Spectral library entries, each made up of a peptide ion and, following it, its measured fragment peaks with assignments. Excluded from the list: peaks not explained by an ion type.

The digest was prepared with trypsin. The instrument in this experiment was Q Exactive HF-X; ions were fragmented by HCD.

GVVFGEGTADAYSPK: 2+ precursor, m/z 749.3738
1095.509;1000 y11
256.169;917 b3
909.442;602 y9
1242.579;540 y12
157.099;436 b2
120.083;374 immonium F
129.104;355 a2
331.202;309 y3
219.152;302 internal VF-CO
244.169;280 y2
1038.487;218 y10
751.372;204 y7
565.306;192 y5
247.147;145 internal VF
680.335;136 y6
205.100;132 internal FG
852.426;123 y8
621.792;118 y12 2+
147.115;109 y1
612.787;108 y12-H2O 2+
334.145;101 internal FGE
136.077;99 immonium Y
494.269;99 y4
1077.508;96 y11-H2O
304.171;91 internal VFG
891.431;64 y9-H2O
1341.654;58 y13
187.074;48 internal GE
1224.558;48 y12-H2O
130.088;48 y1-NH3
226.158;47 y2-H2O
391.166;47 internal FGEG
Confidence: confident, 99%

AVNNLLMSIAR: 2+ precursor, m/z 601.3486
690.412;1000 y6
143.120;729 a2
577.320;698 y5
1031.579;368 y9
171.115;319 b2
446.278;303 y4
917.541;262 y8
229.096;255 internal NN
342.181;167 internal NNL
512.289;134 b5
175.121;124 y1
1014.558;118 y9-NH3
382.177;111 b4-NH3
399.203;106 b4
495.262;91 b5-NH3
285.159;88 b3
246.159;88 y2
484.295;58 a5
Confidence: confident, 99%

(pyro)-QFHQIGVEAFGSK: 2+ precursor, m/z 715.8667
524.232;1000 b4
794.414;879 y8
396.172;696 b3
907.499;486 y9
110.073;406 immonium H
637.318;373 b5
291.170;306 y3
368.176;252 a3
707.354;248 prec-NH3 2+
413.198;246 internal FHQ
509.279;208 y5
129.104;206 y1-H2O
438.240;203 y4
586.814;200 y11 2+
1035.558;197 y10
147.115;195 y1
234.148;150 y2
694.338;146 b6
1018.538;139 y10-NH3
120.082;137 immonium F
496.235;134 a4
993.492;113 b9
922.454;105 b8
609.319;101 a5
266.128;95 internal HQ
793.407;88 b7
Confidence: confident, 99%